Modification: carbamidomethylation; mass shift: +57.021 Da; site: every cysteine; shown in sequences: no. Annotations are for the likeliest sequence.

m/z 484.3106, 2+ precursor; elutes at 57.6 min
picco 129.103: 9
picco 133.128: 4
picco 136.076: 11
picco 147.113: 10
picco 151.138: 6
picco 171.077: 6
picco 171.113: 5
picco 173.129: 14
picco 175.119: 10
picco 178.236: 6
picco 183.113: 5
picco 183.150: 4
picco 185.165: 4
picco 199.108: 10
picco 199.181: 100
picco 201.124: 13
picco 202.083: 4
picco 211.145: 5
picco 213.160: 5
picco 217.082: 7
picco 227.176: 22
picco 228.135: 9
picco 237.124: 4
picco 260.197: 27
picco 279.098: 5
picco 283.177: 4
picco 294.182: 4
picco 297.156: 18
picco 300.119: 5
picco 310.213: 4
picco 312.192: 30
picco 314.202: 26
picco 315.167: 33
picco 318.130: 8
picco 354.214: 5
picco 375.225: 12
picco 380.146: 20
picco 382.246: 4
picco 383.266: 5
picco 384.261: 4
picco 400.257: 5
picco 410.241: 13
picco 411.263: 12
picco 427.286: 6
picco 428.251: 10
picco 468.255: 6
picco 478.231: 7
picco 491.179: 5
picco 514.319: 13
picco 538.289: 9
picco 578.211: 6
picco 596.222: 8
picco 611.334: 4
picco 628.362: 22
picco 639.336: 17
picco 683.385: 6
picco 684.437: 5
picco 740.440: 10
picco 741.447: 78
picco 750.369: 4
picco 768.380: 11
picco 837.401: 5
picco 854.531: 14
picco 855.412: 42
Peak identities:
- 199.181: a2
- 741.447: y6
- 315.167: int(INS)
- 314.202: y2
- 628.362: y5
- 227.176: b2
- 297.156: int(INS-H2O)
- 854.531: y7
- 514.319: y4
- 136.076: Y immonium
- 428.251: int(IINS)
- 478.231: int(NSLY)
- 427.286: y3
- 151.138: y1
- 133.128: y1-H2O
- 611.334: y5-NH3
Peptide candidates:
1) LIINSLYK[+4.0251]	99%
Formula: C46H74[2H]4N10O12
Precursor mass error: +1.5 ppm
Matched intensity: 46%
Backbone bonds with an ion: 7 of 7
Protein match: Endoplasmin (HSP90B1, P14625)
Residues: 88-95
Order not fixed by the main ion series: none

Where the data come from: The sample analysed here came from Homo sapiens. Experimental condition: material: nucleus pulposus; clinical group: adolescent idiopathic scoliosis (young, non-degenerated); treatment: ex vivo explant culture with heavy arginine and lysine in hypoxia (1% oxygen); time: 7 days; medium: arginine- and lysine-free alpha-MEM with 10% dialysed FBS, Arg6 and Lys4. Digestion enzyme: trypsin. The instrument was Orbitrap Fusion Lumos, and the fragmentation method was HCD.